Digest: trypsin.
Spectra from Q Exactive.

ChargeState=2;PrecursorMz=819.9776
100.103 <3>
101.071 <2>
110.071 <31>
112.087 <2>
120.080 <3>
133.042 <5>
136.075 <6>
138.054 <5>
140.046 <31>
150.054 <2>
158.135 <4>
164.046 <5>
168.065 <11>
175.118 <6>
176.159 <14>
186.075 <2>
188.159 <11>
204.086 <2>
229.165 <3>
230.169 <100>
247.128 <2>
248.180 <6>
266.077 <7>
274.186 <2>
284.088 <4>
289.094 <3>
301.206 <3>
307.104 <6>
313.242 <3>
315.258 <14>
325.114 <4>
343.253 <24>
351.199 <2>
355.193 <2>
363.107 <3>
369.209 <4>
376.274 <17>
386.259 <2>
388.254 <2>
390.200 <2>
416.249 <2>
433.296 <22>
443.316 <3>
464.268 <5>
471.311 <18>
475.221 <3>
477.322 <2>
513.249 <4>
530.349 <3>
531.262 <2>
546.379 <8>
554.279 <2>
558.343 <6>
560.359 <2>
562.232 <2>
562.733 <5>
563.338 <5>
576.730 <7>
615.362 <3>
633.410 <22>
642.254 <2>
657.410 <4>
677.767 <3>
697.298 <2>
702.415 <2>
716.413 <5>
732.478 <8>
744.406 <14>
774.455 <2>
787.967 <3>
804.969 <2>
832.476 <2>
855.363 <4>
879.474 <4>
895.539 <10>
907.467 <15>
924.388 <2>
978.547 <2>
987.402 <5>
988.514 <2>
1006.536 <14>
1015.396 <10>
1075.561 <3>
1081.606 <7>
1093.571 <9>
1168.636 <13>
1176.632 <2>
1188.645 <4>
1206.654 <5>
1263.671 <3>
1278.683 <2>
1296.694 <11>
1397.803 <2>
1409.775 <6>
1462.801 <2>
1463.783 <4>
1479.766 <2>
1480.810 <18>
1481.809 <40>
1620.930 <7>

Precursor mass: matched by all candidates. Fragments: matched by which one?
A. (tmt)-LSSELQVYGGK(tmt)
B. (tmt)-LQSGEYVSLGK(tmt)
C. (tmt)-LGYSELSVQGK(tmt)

Answer: B

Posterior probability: 0.99
Interpreted peaks: 230.169 -> whole tag, 343.253 -> b1, 633.410 -> y4, 433.296 -> y2, 471.311 -> b2, 376.274 -> y1, 907.467 -> b6, 744.406 -> b5, 315.258 -> a1, 1006.536 -> b7, 1168.636 -> y9, 1296.694 -> y10, 895.539 -> y6, 1093.571 -> b8, 546.379 -> y3, 732.478 -> y5, 1081.606 -> y8, 558.343 -> b3, 136.075 -> imm(Y), 716.413 -> a5, 1206.654 -> b9, 879.474 -> a6, 1188.645 -> b9-H2O, 615.362 -> b4, 530.349 -> a3, 1075.561 -> b8-H2O, 443.316 -> a2, 1263.671 -> b10, 978.547 -> a7, 101.071 -> imm(Q), 1278.683 -> y10-H2O